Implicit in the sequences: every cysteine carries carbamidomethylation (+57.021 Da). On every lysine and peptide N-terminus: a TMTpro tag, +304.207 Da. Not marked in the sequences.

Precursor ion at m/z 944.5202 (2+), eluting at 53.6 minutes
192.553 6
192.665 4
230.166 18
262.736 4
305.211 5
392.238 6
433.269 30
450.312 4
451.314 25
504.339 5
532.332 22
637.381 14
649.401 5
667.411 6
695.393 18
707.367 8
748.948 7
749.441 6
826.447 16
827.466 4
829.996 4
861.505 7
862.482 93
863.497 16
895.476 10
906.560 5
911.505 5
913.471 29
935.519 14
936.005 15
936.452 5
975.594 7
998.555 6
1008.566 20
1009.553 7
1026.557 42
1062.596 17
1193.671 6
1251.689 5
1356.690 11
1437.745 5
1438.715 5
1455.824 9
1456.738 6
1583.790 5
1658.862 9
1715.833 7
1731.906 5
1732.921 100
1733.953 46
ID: QVYMSLPQGEK
Confidence: very strong, 99%
Mods: only the fixed ones | Molecular formula: C72[13C]14H140N16[15N]4O24S | Precursor mass error: -8.6 ppm | Matched intensity: 58% | Bond coverage: 8 of 10 | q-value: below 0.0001 | Protein match: Glutamine synthetase (GLUL, P15104) | Precursor neutral mass: 1887.026 Da
What each peak is:
192.553 6 ?
192.665 4 ?
230.166 18 ?
262.736 4 ?
305.211 5 cleaved tag
392.238 6 ?
433.269 30 b1+
450.312 4 ?
451.314 25 y1+
504.339 5 a2+
532.332 22 b2+
637.381 14 y3+
649.401 5 ?
667.411 6 a3+
695.393 18 b3+
707.367 8 ?
748.948 7 ?
749.441 6 ?
826.447 16 b4+
827.466 4 ?
829.996 4 ?
861.505 7 ?
862.482 93 y5+
863.497 16 ?
895.476 10 b5-H2O+
906.560 5 ?
911.505 5 ?
913.471 29 b5+
935.519 14 p-H2O++
936.005 15 p-NH3++
936.452 5 ?
975.594 7 y6+
998.555 6 a6+
1008.566 20 b6-H2O+
1009.553 7 b6-NH3+
1026.557 42 b6+
1062.596 17 y7+
1193.671 6 y8+
1251.689 5 b8+
1356.690 11 y9+
1437.745 5 b10+
1438.715 5 ?
1455.824 9 ?
1456.738 6 ?
1583.790 5 ?
1658.862 9 ?
1715.833 7 ?
1731.906 5 ?
1732.921 100 ?
1733.953 46 ?

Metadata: The study covers Homo sapiens and Bos taurus. For digestion, trypsin was used. Spectra from Orbitrap Ascend, fragmentation method HCD.